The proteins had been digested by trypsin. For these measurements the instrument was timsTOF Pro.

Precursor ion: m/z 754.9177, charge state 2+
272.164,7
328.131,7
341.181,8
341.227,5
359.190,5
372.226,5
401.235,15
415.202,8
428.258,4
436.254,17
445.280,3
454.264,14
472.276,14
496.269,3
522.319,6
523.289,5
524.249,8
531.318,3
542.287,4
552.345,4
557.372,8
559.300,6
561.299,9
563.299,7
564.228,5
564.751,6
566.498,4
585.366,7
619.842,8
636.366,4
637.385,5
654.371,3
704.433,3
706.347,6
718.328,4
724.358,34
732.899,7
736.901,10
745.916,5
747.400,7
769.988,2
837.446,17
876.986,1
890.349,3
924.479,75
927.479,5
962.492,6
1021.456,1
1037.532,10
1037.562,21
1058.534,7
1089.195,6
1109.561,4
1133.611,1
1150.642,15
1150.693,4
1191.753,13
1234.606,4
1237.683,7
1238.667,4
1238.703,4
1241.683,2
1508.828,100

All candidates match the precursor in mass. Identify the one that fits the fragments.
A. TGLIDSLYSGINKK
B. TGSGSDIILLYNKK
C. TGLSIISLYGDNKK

The answer is C, TGLSIISLYGDNKK. Matching b and y ions: 2 for A, 0 for B and 11 for C.

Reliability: confident, 99%
Peak assignments: 1508.828 [p], 924.479 [y8], 724.358 [y6], 1037.562 [y9], 837.446 [y7], 1150.642 [y10], 472.276 [b5], 454.264 [b5-18], 561.299 [y5], 341.181 [b4-18], 272.164 [b3], 585.366 [b6], 1237.683 [y11], 706.347 [y6-18], 359.190 [b4], 745.916 [p-18(2+)], 372.226 [y3-17], 654.371 [b7-18], 1133.611 [y10-17]